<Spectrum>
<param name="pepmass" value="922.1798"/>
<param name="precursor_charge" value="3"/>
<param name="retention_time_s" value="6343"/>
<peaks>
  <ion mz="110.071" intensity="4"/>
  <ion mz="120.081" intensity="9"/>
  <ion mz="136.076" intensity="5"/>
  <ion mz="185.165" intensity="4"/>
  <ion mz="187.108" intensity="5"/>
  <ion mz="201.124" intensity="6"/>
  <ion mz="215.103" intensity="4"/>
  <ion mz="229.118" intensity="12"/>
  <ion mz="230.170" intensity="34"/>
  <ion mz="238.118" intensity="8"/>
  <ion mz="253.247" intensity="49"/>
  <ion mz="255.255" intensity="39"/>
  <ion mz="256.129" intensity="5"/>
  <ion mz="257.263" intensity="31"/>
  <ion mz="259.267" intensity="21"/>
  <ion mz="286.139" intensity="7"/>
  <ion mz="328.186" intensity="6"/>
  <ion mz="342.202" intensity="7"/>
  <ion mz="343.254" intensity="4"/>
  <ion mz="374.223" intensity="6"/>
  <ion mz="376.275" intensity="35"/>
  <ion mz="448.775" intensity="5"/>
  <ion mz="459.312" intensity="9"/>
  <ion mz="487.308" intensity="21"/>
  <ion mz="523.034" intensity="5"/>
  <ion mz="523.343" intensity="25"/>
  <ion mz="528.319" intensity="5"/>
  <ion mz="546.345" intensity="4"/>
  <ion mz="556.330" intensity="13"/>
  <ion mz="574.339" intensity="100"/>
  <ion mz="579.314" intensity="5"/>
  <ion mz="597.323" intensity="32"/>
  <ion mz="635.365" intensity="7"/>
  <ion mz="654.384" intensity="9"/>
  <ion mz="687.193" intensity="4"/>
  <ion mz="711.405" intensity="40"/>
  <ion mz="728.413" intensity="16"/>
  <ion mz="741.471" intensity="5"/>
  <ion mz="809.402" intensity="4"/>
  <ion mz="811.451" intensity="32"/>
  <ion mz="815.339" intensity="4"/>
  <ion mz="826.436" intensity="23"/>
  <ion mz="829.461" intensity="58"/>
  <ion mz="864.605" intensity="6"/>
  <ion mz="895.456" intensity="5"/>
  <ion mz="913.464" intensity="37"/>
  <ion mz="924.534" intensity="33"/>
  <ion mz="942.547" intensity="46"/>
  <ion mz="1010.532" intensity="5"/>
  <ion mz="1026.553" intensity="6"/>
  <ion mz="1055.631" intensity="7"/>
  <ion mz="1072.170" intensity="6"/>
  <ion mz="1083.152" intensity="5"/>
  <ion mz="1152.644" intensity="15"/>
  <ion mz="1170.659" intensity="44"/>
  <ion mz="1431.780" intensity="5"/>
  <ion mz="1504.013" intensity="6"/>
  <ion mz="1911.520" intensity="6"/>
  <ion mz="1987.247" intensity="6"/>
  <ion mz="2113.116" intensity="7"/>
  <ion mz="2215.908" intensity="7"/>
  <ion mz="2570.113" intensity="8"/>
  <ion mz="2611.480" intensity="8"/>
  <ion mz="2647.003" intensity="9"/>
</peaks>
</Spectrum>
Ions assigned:
376.28 → y1 +K(tmt)
523.34 → y2 +F
654.38 → y3 +M
711.41 → y4 +G
826.44 → y5 +N(deam)
913.46 → y6 +S
1026.55 → y7 +I
374.22 → b2 +(tmt)-SG
487.31 → b3 +L
574.34 → b4 +S
728.41 → b6 +PG
829.46 → b7 +T
942.55 → b8 +L
1055.63 → b9 +L
1170.66 → b10 +D
809.40 → y5-NH3
895.46 → y6-H2O
556.33 → b4-H2O
811.45 → b7-H2O
924.53 → b8-H2O
1152.64 → b10-H2O
459.31 → a3
546.35 → a4
187.11 → int. DV-CO
201.12 → int. LS
215.10 → int. DV
229.12 → int. LD
238.12 → int. PGT-H2O
256.13 → int. PGT
286.14 → int. DLG
328.19 → int. LDV
342.20 → int. LLD
597.32 → int. PGTLLD
120.08 → Imm-F
230.17 → intact tag
Rank 1: (tmt)-SGLSPGTLLDVLDLGAISN(deam)GMFK(tmt), very high
Modified residues: a TMT 6/10/11-plex tag on the N-terminus, deamidation on N19 and a TMT 6/10/11-plex tag on K23 | Monoisotopic mass: 2763.5134 Da | Precursor error: +1.5 ppm | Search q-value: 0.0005 | From protein: Oxidoreductase glyr1 (KIW84_045388, A0A9D5AX55) | Location: 193-215 | Species: Pisum sativum | Observed mass: 2763.518 Da | Residues whose order the peaks leave open: S1-G2, P5-G6, V11-A16

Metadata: Sample species: Lathyrus oleraceus subsp. oleraceus. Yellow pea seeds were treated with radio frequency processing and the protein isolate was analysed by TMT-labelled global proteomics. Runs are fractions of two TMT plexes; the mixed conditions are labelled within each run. Sample details: material: seed protein isolate. Protease: trypsin. Source instrument: Q Exactive.